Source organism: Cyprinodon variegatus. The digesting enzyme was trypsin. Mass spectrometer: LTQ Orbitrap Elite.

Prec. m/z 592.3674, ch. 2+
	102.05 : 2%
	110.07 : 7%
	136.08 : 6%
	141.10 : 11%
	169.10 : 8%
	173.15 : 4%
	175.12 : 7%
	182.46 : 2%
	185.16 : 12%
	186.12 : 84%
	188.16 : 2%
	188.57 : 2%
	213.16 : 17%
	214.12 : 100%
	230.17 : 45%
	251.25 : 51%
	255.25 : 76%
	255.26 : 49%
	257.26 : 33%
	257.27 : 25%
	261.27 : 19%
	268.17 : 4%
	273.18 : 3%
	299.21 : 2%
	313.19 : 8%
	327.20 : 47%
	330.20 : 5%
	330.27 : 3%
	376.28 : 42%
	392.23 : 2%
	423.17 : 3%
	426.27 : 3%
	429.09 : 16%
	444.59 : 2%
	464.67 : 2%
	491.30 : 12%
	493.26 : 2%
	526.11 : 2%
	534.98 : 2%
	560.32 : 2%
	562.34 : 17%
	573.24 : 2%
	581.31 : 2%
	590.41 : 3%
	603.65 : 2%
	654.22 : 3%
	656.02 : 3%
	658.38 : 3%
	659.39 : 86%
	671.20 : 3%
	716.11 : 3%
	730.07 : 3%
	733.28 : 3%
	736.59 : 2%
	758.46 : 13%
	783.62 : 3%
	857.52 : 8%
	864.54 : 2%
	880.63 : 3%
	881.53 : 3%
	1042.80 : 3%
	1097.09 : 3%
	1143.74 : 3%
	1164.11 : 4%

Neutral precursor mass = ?
1182.720 Da, which is the difference m/z − 1.00728 multiplied by 2.

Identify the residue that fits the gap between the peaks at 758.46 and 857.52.
The gap comes to 99.06. The residue that fits is valine (V), residue mass 99.07.

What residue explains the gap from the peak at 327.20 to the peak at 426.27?
Gap of 99.07 observed, consistent with residue mass 99.07 for valine (V).

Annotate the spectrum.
[(376.28, "y1+ +K(tmt)"), (491.30, "y2+ +D"), (562.34, "y3+ +A"), (659.39, "y4+ +P"), (330.20, "y4++"), (758.46, "y5+ +V"), (857.52, "y6+ +V"), (214.12, "b2+ +NV"), (327.20, "b3+ +I"), (426.27, "b4+ +V"), (186.12, "a2+"), (299.21, "a3+"), (141.10, "int(PA-CO)"), (169.10, "int(PA)"), (185.16, "int(VI-CO)"), (213.16, "int(VI)"), (268.17, "int(VPA)"), (230.17, "whole tag")]

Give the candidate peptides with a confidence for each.
NVIVVPADK(tmt)
Assignment confidence: confident

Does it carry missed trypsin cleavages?
No missed cleavages.

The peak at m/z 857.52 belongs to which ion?
What appears at m/z 857.52 is y6+, namely the last 6 residues (VVPADK), charge 1+.

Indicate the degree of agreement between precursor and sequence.
Error in ppm: +2.3 (calculated m/z 592.3660).

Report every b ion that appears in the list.
b2, b3 and b4.